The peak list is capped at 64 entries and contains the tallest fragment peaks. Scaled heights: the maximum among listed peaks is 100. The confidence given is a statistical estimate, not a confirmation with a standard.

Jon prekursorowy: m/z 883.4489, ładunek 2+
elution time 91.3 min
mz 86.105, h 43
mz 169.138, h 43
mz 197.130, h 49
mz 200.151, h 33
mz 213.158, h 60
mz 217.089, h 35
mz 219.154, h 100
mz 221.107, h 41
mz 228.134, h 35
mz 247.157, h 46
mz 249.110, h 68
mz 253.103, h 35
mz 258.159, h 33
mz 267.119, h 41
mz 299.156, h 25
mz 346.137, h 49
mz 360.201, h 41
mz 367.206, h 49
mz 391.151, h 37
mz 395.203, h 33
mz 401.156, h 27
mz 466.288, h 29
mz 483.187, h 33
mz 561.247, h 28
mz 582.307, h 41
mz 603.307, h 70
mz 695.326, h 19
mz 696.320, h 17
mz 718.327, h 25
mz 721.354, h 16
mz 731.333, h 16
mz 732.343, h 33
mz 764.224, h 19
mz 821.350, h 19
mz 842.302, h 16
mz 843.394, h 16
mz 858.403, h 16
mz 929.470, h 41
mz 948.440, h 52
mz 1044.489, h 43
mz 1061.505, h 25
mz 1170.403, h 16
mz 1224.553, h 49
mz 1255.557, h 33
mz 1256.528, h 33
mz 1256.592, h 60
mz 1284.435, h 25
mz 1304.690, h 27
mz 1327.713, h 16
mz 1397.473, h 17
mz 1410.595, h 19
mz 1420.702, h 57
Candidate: VFVPVYITEN(+0.98)HVGYK
Confidence: very likely
Modifications: deamidation on N10
Elemental formula: C85H124N18O23
Protein's organism: Helicobacter pylori
Precursor neutral mass: 1764.883 Da
Order not shown by the fragments: V1-V3, P4-V5, T8-E9, H11-V12, G13-K15
Marked peaks: 367.21: y3; 603.31: y5; 718.33: y6; 948.44: y8; 1061.51: y9; 1224.55: y10; 1420.70: y12; 1044.49: y9-NH3; 219.15: a2

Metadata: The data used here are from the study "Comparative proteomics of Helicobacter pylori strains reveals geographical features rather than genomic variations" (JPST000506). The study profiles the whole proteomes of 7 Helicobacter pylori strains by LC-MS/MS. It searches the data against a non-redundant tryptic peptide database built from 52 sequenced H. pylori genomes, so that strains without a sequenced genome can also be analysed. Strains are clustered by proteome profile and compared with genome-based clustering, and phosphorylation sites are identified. The sample: organism: Helicobacter pylori. The peptides result from digestion with trypsin.